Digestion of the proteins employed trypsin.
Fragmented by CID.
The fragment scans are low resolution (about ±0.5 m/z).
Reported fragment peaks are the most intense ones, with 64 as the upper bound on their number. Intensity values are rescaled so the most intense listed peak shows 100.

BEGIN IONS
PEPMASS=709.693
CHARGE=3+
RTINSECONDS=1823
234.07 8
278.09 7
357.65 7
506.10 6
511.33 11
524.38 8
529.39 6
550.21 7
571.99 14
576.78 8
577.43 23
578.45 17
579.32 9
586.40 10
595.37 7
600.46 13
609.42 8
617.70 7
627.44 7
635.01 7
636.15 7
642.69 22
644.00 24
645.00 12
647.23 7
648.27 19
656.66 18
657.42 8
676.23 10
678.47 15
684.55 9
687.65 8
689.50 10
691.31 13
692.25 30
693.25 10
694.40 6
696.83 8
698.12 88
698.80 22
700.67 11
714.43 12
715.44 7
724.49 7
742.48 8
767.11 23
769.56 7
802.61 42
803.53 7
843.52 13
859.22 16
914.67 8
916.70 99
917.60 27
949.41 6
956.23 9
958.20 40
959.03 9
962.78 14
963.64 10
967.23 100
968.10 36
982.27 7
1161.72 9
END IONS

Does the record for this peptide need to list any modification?
Modifications to report: none.

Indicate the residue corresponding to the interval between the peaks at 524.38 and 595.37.
The difference is 70.99, which corresponds to alanine (A), residue mass 71.04.

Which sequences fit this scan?
GHTDIAFVSGPMAEPINRSK
Reliability: 99%

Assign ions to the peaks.
* 234.07 = y2
* 278.09 = b3-H2O
* 357.65 = y6^2
* 524.38 = b5
* 571.99 = y10^2
* 595.37 = b6
* 600.46 = y11^2
* 642.69 = b13^2
* 644.00 = y12^2
* 714.43 = y6
* 715.44 = y6+i
* 724.49 = b7-H2O
* 742.48 = b7
* 767.11 = y14^2
* 802.61 = y15^2
* 843.52 = y7
* 859.22 = y16^2
* 914.67 = y8
* 916.70 = y17^2
* 958.20 = y18-H2O^2
* 967.23 = y18^2

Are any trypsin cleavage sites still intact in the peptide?
Missed sites: 1, after R18.

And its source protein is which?
Catabolite control protein A (ccpA, P25144), residues 177 to 196.

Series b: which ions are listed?
b5, b6, b7 and b13.

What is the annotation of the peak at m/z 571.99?
Peak at m/z 571.99, assigned y10^2: the last 10 residues (PMAEPINRSK), charge 2+.